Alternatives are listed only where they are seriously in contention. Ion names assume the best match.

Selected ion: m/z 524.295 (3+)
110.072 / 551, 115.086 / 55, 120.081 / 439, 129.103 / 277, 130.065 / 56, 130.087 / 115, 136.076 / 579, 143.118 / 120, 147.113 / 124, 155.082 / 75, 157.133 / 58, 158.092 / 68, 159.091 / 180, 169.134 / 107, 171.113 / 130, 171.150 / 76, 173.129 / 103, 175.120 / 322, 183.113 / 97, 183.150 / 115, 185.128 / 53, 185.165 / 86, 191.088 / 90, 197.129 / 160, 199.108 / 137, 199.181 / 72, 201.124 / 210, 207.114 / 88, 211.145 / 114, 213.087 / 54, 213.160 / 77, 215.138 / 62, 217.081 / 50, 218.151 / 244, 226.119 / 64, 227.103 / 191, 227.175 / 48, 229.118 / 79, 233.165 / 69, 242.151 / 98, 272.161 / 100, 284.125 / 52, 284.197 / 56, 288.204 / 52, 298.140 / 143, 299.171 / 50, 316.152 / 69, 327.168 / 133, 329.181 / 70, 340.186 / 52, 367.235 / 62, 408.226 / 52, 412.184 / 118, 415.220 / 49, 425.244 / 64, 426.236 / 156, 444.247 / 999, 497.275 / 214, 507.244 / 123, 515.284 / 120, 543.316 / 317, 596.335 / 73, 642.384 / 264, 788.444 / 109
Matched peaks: y1 +K = 147.113, y2 +A = 218.151, y5 +VPE = 543.316, y5^2 = 272.161, y6 +V = 642.384, b5 = 444.247, b6 +A = 515.284, y1-H2O = 129.103, y1-NH3 = 130.087, y2-NH3 = 201.124, y3-H2O = 329.181, b3-H2O = 226.119, b4-H2O = 327.168, b5-H2O = 426.236, b6-H2O = 497.275, internal PEA = 298.140, internal SDI = 316.152, internal VSDI = 415.220, internal VVPE = 425.244
Rank 1: SGVTVAVSDIVVPEAK, strong
Molecular formula: C69H119N17O24
Calculated monoisotopic mass: 1569.8614 Da
Explained intensity: 41%
Bonds covered: 6 of 15
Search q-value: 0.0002
Species: Streptomyces rimosus
Measured neutral mass: 1569.863 Da
Order not fixed by the main ion series: S1-V5, V7-I10, V12-E14

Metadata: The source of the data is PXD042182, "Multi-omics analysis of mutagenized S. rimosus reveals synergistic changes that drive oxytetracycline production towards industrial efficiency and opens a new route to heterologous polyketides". Source organism: Streptomyces rimosus subsp. rimosus. Digestion of the proteins employed trypsin. Mass spectrometer used: Q Exactive HF. Fragments with a clear isotope pattern were recalculated as singly charged ions.